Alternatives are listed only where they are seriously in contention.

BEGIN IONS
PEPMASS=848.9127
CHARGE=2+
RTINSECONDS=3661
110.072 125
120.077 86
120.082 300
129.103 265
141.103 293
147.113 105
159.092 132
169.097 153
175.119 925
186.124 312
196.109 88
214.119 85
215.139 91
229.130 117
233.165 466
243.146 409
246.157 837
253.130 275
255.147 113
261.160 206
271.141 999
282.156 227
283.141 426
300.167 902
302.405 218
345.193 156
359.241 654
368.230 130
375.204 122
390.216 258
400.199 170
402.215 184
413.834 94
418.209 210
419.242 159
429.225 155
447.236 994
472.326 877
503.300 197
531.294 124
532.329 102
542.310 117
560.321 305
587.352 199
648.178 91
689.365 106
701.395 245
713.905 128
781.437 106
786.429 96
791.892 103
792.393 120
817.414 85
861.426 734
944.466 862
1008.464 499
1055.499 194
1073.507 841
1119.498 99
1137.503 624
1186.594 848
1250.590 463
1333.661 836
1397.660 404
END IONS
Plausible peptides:
#1 GK[GG]FLEM[Oxidation]C[Carbamidomethyl]NDLLAR	confident
PTMs: a diglycine remnant of ubiquitin on K2, oxidation on M6 and carbamidomethylation on C7; Molecular formula: C71H117N21O23S2; Calculated mass: 1695.8073 Da; Precursor mass error: +2.1 ppm; Bond coverage: 11 of 12; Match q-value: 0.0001; Source protein: Heat shock 70 kDa protein 4 (HSPA4, P34932); Taxon: Homo sapiens; Neutral mass: 1695.811 Da; Residues whose order the peaks leave open: G1-K2
Peak labels: 447.236 is b3, 175.119 is y1, 300.167 is b2, 472.326 is y4, 944.466 is y8-CH4SO, 1186.594 is y10-CH4SO, 1073.507 is y9-CH4SO, 246.157 is y2, 1333.661 is y11-CH4SO, 861.426 is y7, 359.241 is y3, 1137.503 is y9, 1008.464 is y8, 233.165 is int FL-CO, 1250.590 is y10, 283.141 is b2-NH3, 1397.660 is y11, 560.321 is b4, 120.082 is immonium F, 390.216 is int K[GG]F, 701.395 is y6, 282.156 is b2-H2O, 261.160 is int FL, 587.352 is y5, 503.300 is int K[GG]FL, 419.242 is a3, 429.225 is b3-H2O, 229.130 is y2-NH3, 542.310 is b4-H2O, 689.365 is b5, 532.329 is a4, 1119.498 is y9-H2O

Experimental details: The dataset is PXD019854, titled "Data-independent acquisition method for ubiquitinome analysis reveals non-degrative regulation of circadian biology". The sample under study is from Homo sapiens. Conditions of this sample: strain: U2OS; material: cells; treatment: MG132 (proteasome inhibitor); dose: 10 µM; time: 4 h; medium: DMEM with 10% fetal bovine serum; extract: diGly (K-ε-GG) antibody enrichment; fraction: pool P2. The digesting enzyme was trypsin. Acquisition: HCD on Q Exactive.